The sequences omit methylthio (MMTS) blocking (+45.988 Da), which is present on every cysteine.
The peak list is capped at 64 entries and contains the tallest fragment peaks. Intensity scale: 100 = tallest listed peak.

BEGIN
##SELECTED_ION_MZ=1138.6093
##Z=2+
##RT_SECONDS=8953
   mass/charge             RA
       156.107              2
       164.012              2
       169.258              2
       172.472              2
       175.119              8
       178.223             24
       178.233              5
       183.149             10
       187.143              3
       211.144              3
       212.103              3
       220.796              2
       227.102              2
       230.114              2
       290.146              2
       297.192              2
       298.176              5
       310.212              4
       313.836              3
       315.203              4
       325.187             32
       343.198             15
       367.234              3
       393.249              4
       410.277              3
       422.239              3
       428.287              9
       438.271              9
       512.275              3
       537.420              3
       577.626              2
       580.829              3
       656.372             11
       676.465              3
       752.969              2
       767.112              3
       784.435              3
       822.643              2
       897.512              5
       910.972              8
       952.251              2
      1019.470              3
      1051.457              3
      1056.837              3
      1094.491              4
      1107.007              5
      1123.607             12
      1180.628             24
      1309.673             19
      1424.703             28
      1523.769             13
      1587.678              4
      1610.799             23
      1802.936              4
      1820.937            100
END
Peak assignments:
1820.937 → y17
325.187 → b4-18
1424.703 → y13
1180.628 → y11
1610.799 → y15
1309.673 → y12
343.198 → b4
1523.769 → y14
1123.607 → y10
656.372 → y6
183.149 → internal IP-28
438.271 → b5-18
910.972 → y17(2+)
175.119 → y1
897.512 → y8
298.176 → internal PLS
1802.936 → y17-18
315.203 → a4
310.212 → internal PVI
784.435 → y7
211.144 → internal IP
367.234 → internal GPVI
212.103 → internal GAT-18
512.275 → internal PLSVD
290.146 → y2
230.114 → internal GAT
227.102 → internal PE
Peptide: LGATIPLSVDEGPELQGPVIDR 0.99
Chemical formula: C100H166N26O34; Monoisotopic mass: 2275.2060 Da; Precursor error: -0.8 ppm; Backbone bonds with an ion: 13 of 21; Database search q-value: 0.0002; Protein: DNA-directed RNA polymerase I subunit RPA12 (Polr1h, Q791N7); Location: 61-82; Measured neutral mass: 2275.204 Da

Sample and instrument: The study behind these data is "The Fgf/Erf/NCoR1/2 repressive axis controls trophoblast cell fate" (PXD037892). The sample originates from Mus musculus. Sample details: strain: TSGFP trophoblast stem cell line; material: trophoblast stem cells; genotype: Tbl1x-3xFlag overexpression; treatment: PD0325901; dose: 3 µM; extract: anti-FLAG co-immunoprecipitation of nuclear extract, on-bead digest; method: Orbitrap Fusion Lumos. Protease used: trypsin. Fragmentation by HCD.